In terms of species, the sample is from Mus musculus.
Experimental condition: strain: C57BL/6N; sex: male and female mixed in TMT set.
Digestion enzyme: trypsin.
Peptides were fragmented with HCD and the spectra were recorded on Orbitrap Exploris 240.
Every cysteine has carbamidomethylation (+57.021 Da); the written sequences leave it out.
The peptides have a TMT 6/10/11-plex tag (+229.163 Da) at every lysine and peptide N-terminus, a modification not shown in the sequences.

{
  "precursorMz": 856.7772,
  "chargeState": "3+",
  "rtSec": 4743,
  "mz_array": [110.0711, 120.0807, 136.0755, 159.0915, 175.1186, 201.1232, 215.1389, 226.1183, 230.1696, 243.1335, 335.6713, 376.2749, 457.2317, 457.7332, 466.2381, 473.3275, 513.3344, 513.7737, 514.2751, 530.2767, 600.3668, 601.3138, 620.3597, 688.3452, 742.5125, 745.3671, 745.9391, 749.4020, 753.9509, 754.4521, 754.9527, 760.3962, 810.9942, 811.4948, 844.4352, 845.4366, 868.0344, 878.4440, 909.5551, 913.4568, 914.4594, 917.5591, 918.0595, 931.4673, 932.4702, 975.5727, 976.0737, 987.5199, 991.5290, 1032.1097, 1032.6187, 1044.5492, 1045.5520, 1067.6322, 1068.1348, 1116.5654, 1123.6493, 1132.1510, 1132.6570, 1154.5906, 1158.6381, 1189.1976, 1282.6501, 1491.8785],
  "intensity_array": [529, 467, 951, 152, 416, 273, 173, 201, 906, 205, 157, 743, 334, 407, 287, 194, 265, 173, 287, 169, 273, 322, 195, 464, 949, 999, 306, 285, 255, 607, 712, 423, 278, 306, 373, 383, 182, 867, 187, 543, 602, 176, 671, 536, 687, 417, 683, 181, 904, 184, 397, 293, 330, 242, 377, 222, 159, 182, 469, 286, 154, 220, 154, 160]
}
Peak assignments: 376.2749: y1 +K | 513.3344: y2 +H | 600.3668: y3 +S | 760.3962: y4 +C | 987.5199: y6 +NL | 1116.5654: y7 +E | 620.3597: b3 +YNL | 749.4020: b4 +E | 878.4440: b5 +E | 991.5290: b6 +L | 1154.5906: b7 +Y | 1282.6501: b8 +Q | 110.0711: imm. H | 136.0755: imm. Y | 230.1696: intact tag
Leading candidate: YNLEELYQAVENLCSHK
How sure: near certain
Other contenders: none in contention
Molecular formula: C108[13C]8H180N26[15N]2O35S
Calculated monoisotopic mass: 2567.3096 Da
Mass error: +0.1 ppm
Intensity explained: 29%
Backbone bonds with an ion: 12 of 16
Observed mass: 2567.310 Da
Apparently also in the isolation window: EGNASGVSLLEALDTILPPTRPTDKPLR, charge 4, m/z 855.49; its peaks: 175.1186: y1 | 530.2767: b3 | 601.3138: b4 | 688.3452: b5 | 742.5125: y4 | 745.3671: b6 | 844.4352: b7 | 931.4673: b8 | 1044.5492: b9